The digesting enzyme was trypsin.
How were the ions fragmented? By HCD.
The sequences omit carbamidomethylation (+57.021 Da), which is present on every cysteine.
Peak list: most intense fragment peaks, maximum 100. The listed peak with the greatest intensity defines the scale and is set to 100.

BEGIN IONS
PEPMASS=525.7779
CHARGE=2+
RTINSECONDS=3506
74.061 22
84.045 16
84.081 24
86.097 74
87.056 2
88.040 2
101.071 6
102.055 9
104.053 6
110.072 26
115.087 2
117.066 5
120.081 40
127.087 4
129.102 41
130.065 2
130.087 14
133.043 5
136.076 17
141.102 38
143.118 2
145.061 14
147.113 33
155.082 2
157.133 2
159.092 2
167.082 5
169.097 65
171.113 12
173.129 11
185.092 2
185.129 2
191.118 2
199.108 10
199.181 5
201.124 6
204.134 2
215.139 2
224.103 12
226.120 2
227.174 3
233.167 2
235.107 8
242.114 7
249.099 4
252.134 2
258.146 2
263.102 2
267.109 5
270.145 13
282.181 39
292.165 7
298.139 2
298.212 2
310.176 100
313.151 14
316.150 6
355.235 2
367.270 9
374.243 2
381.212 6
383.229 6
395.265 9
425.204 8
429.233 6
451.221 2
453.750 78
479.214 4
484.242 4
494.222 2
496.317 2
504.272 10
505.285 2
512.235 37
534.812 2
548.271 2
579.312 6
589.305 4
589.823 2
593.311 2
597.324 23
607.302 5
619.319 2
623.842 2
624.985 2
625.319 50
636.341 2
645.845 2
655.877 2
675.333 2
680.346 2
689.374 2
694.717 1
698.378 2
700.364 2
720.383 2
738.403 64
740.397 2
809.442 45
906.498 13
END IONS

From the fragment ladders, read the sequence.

The precursor ion (m/z 525.7779, charge 2+) has a neutral mass of 1049.541 Da.

Beginning at water plus a proton (19.018), read the y ions from the C-terminus:
y1 147.113: +128.095 = K
y2 310.176: +163.063 = Y
y3 425.204: +115.028 = D
y4 512.235: +87.031 = S
y5 625.319: +113.084 = L/I
y6 738.403: +113.084 = L/I
y7 809.442: +71.039 = A
y8 906.498: +97.056 = P
Between the last y ion and the whole peptide (MH+): 144.05 = a mass that would fit G + S

In the b series, reading runs from the N-terminus and begins at a proton (1.007):
b 145.061: +144.054 = a mass that would fit G + S
b 242.114: +97.053 = P
b 313.151: +71.037 = A

These singly charged ions give only part of the sequence: <144.054>PALLSDYK. L is written for L/I.

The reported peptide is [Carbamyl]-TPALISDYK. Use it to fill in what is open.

144.054 Da is [Carbamyl]-T, whose residues add up to 144.053.
Peptide mass: 1049.539 Da (calculated).

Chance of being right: 0.99
Peak assignments: imm T at 74.061, imm K-NH3 at 84.081, imm L/I at 86.097, imm D at 88.040, a1 at 117.066, y1-H2O at 129.102, y1-NH3 at 130.087, imm Y at 136.076, internal PA-CO at 141.102, b1 at 145.061, y1 at 147.113, internal AL-CO at 157.133, internal PA at 169.097, internal IS-CO at 173.129, internal AL at 185.129, internal LI-CO at 199.181, internal IS at 201.124, b2-H2O at 224.103, internal LI at 227.174, b2 at 242.114, internal PAL at 282.181, y2-H2O at 292.165, internal ISD-H2O at 298.139, internal ALI at 298.212, y2 at 310.176, b3 at 313.151, internal ISD at 316.150, internal PALI at 395.265, y3 at 425.204, internal LISD at 429.233, y8^2 at 453.750, internal ISDY at 479.214, y4-H2O at 494.222, y4 at 512.235, internal PALISD at 597.324, y5 at 625.319, y6 at 738.403, y7 at 809.442, y8 at 906.498